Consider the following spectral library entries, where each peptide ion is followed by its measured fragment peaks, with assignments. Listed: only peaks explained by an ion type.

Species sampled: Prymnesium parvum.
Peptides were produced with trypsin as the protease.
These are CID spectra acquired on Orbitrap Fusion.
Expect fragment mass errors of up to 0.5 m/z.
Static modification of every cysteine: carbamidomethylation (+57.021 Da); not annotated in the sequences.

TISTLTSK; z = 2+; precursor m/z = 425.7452
-----
187.20 | 468 <a2>
215.18 | 340 <b2>
416.72 | 284 <precursor-18^2>
636.37 | 1000 <y6>
-----
Assignment confidence: 99%

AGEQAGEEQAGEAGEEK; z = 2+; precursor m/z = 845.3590
-----
276.03 | 406 <y2>
386.06 | 540 <b4>
462.47 | 324 <y4>
533.37 | 425 <y5>
719.40 | 944 <y7>
720.27 | 553 <y7 isotope>
754.31 | 240 <b8-18>
781.39 | 684 <y15^2>
790.27 | 665 <y8>
836.73 | 729 <precursor-18^2>
900.50 | 390 <b9>
918.60 | 478 <y9>
1176.42 | 567 <y11>
1233.47 | 1000 <y12>
1304.61 | 456 <y13>
-----
Assignment confidence: 99%

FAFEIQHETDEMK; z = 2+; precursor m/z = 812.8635
-----
389.27 | 555 <y3-18>
495.17 | 259 <b4>
590.21 | 272 <b5-18>
623.31 | 504 <y5>
630.52 | 276 <y10^2>
703.99 | 418 <y11^2>
718.43 | 484 <b6-18>
736.32 | 288 <b6>
752.37 | 876 <y6>
753.27 | 255 <y6 isotope>
803.88 | 1000 <precursor-18^2>
873.35 | 360 <b7>
889.35 | 379 <y7>
999.42 | 414 <y8-18>
1130.58 | 283 <y9>
1218.66 | 687 <b10>
1259.41 | 369 <y10>
1260.54 | 327 <y10 isotope>
-----
Assignment confidence: 99%

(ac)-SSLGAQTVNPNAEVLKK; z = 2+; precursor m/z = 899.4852
-----
312.19 | 96 <b3-18>
330.17 | 100 <b3>
369.22 | 79 <b4-18>
387.21 | 392 <b4>
440.29 | 47 <b5-18>
458.26 | 309 <b5>
487.39 | 112 <y4>
616.43 | 84 <y5>
669.26 | 428 <b7-18>
670.96 | 51 <y12^2>
687.34 | 387 <b7>
688.29 | 64 <b7 isotope>
706.57 | 100 <y13^2>
734.92 | 123 <y14^2>
768.41 | 495 <b8-18>
786.31 | 55 <b8>
791.45 | 78 <y15^2>
835.13 | 168 <y16^2>
880.55 | 51 <y8-18>
881.52 | 123 <y8-17>
890.45 | 300 <precursor-18^2>
994.63 | 43 <y9-18>
995.49 | 98 <y9-17>
1012.60 | 1000 <y9>
1013.62 | 368 <y9 isotope>
1111.73 | 357 <y10>
1112.66 | 156 <y10 isotope>
1182.54 | 46 <b12>
1212.68 | 549 <y11>
1323.79 | 135 <y12-17>
1324.75 | 46 <y12-17 isotope>
1340.85 | 218 <y12>
1341.76 | 98 <y12 isotope>
1411.71 | 48 <y13>
1468.80 | 126 <y14>
1469.74 | 52 <y14 isotope>
-----
Assignment confidence: 99%